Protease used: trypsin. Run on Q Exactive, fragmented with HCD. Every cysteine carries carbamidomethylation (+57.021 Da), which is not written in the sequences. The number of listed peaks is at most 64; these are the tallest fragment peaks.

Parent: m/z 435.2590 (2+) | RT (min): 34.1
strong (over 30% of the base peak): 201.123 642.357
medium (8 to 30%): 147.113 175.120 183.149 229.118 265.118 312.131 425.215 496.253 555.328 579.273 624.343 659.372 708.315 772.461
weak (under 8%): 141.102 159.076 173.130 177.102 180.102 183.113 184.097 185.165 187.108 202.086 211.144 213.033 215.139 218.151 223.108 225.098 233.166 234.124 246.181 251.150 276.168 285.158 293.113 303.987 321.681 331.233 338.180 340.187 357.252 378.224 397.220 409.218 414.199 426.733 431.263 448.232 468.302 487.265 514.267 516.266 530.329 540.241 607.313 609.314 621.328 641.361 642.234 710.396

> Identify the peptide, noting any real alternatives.
PLEVNAVK [secure, 99%]

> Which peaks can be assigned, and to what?
a2 183.149, y6 659.372, y1 147.113, y7 772.461, b6 624.343, y6-NH3^2 321.681, b2 211.144, y7-NH3^2 378.224, y5 530.329, int(EVNA) 414.199, b3 340.187, int(VNA) 285.158, b6-NH3 607.313, y4 431.263, y6-H2O 641.361, y2 246.181

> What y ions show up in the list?
y1, y2, y4, y5, y6 and y7.

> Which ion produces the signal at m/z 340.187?
The peak at m/z 340.187 belongs to b3, i.e. the first 3 residues (PLE), charge 1+.

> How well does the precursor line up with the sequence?
Calculated m/z: 435.2582; error: +1.9 ppm.

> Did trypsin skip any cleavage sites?
The peptide contains none.